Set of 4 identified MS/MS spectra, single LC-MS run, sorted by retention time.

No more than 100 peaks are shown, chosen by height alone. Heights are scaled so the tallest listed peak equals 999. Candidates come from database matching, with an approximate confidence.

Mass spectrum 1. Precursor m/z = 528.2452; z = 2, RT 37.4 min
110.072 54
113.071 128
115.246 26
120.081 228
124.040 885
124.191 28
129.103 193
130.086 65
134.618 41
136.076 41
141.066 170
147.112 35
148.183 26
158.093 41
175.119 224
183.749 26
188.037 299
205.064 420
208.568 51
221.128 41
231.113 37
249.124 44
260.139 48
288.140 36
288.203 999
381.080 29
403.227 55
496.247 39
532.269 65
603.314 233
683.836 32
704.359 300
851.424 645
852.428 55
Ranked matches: {"GM(+15.99)FTAEDLR": 0.99}
Peak assignments: y(1) (175.119); y(2) (288.203); y(3) (403.227); y(4) (532.269); y(5) (603.314); y(6) (704.359); y(7) (851.424); b(2) (205.064); y(1)-NH3 (158.093); b(2)-CH4SO (141.066); precursor-CH4SO++ (496.247); int(FT-CO) (221.128); int(FT-H2O) (231.113); int(FT) (249.124); imm(F) (120.081); y(7) M+1 (852.428)

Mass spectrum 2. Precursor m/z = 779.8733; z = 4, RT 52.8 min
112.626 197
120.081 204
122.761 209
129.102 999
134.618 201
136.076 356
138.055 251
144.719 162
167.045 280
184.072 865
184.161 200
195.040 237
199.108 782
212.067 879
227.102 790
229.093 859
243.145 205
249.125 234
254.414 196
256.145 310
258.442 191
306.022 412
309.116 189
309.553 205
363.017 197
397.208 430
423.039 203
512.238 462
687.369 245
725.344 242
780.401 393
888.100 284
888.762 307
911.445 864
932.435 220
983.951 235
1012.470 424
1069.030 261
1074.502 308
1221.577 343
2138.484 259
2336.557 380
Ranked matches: {"NNPEPWNKLGPNDQYKFYSVNVDYSK": 0.90}
Peak assignments: y(3) (397.208); y(3)++ (199.108); y(4) (512.238); y(6) (725.344); y(8) (911.445); y(9) (1074.502); y(10) (1221.577); y(16)++ (983.951); y(17)++ (1012.470); y(22)+++ (888.100); b(2) (229.093); y(1)-H2O (129.102); b(2)-NH3 (212.067); b(3)-NH3 (309.116); int(PE) (227.102); int(NK) (243.145); imm(F) (120.081); imm(Y) (136.076)

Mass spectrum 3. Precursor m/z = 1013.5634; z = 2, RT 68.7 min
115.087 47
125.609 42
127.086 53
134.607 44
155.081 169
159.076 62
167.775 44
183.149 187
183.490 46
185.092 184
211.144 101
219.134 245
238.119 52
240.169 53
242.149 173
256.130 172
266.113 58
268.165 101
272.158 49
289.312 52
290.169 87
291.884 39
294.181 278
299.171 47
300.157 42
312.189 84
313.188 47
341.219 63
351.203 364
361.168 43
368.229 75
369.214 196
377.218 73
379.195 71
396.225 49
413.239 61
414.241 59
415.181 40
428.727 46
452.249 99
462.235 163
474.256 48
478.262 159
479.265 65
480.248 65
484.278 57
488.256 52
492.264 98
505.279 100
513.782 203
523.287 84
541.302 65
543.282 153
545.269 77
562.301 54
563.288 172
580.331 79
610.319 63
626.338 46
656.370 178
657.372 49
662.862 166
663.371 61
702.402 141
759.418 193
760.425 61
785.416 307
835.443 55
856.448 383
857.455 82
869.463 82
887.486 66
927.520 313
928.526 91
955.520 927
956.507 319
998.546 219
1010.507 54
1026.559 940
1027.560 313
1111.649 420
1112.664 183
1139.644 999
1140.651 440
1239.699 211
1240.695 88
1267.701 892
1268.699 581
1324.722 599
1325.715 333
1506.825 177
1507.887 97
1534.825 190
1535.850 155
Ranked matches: {"GSRIEIEAVAIQGPLTTASL": 0.99}
Peak assignments: y(2) (219.134); y(3) (290.169); y(5) (492.264); y(7) (702.402); y(8) (759.418); y(9) (887.486); b(5) (543.282); b(6) (656.370); b(7) (785.416); b(8) (856.448); b(9) (955.520); b(10) (1026.559); b(10)++ (513.782); b(11) (1139.644); b(12) (1267.701); b(13) (1324.722); b(13)++ (662.862); y(3)-H2O (272.158); y(5)-H2O (474.256); y(9)-H2O (869.463); a(9) (927.520); a(11) (1111.649); a(12) (1239.699); int(GP-CO) (127.086); int(GP) (155.081); int(AS) (159.076); int(PL-CO) (183.149); int(PL) (211.144); int(IQ) (242.149); int(GPL) (268.165); int(PLT-H2O) (294.181); int(IQG) (299.171); int(EAV) (300.157); int(PLT) (312.189); int(AIQ) (313.188); int(GPLT) (369.214); int(IQGP) (396.225); int(IEAV) (413.239); int(PLTTA) (484.278); b(6) M+1 (657.372); y(8) M+1 (760.425); b(8) M+1 (857.455); a(9) M+1 (928.526); b(10) M+1 (1027.560); b(11) M+1 (1140.651); a(12) M+1 (1240.695); b(12) M+1 (1268.699); b(13) M+1 (1325.715)

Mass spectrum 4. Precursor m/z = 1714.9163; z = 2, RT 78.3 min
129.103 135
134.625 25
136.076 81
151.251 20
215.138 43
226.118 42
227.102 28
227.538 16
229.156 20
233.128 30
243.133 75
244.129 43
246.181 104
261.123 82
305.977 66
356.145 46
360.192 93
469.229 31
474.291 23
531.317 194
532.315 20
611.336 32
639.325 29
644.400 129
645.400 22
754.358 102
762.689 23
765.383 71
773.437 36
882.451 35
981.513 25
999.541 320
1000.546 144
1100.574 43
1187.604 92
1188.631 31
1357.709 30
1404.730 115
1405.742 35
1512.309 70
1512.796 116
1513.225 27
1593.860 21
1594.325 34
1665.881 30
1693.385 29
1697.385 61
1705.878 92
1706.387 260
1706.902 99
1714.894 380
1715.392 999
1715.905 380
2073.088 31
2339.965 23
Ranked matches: {"EIYPYVIQELRPTLNELGISTPEELGLDKV": 0.90}
Peak assignments: y(2) (246.181); y(4) (474.291); y(5) (531.317); y(6) (644.400); y(7) (773.437); y(9) (999.541); y(10) (1100.574); y(11) (1187.604); y(13) (1357.709); y(27)++ (1512.309); y(28)++ (1593.860); b(2) (243.133); b(6) (765.383); b(11) (1404.730); y(2)-NH3 (229.156); y(9)-H2O (981.513); a(2) (215.138); precursor-H2O++ (1705.878); precursor-NH3++ (1706.387); int(PE) (227.102); int(YP-CO) (233.128); int(DK) (244.129); int(YP) (261.123); int(PEE) (356.145); int(PYV) (360.192); int(PEEL) (469.229); imm(Y) (136.076); y(6) M+1 (645.400); y(9) M+1 (1000.546); b(11) M+1 (1405.742); precursor-NH3++ M+1 (1706.902)

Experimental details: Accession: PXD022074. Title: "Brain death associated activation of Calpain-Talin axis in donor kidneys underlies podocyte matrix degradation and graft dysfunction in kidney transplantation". Organism(s): Homo sapiens. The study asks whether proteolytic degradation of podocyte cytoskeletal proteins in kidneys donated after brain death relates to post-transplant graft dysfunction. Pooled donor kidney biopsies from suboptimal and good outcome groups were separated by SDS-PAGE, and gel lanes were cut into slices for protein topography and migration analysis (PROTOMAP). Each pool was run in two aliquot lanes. Sample details: run type: fraction series; material: kidney cortex biopsy, pooled; fraction: gel slice 23. Enzyme: trypsin. Spectrometer: Q Exactive HF.